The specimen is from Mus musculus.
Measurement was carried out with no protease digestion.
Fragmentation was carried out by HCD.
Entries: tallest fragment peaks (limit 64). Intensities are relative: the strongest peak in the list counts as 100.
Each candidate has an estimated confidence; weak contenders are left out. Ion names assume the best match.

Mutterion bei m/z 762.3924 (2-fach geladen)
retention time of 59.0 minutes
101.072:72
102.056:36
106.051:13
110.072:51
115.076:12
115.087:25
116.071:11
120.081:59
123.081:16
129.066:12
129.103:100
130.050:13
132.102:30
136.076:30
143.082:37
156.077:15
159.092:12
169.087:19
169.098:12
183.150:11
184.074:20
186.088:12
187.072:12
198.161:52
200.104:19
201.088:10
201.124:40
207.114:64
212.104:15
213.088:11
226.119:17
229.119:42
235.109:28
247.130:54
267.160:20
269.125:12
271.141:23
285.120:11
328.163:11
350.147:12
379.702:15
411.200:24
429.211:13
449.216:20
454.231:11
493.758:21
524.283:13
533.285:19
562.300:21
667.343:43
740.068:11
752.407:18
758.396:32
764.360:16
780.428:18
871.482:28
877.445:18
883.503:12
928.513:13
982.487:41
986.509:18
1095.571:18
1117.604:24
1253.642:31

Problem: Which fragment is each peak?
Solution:
101.072  imm Q
106.051  y1
110.072  imm H
115.087  a2
143.082  b2
201.124  y2-H2O
271.141  b3
328.163  b4
350.147  internal PDH
411.200  b5-H2O
429.211  b5
449.216  internal PDHV
524.283  b6-H2O
562.300  internal PDHVL
667.343  y6
780.428  y7
877.445  y8-H2O
982.487  y9
1095.571  y10
1253.642  y12

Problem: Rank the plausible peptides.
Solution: AAQGTISDLPDHVLS
How sure: 0.99
Close rivals: none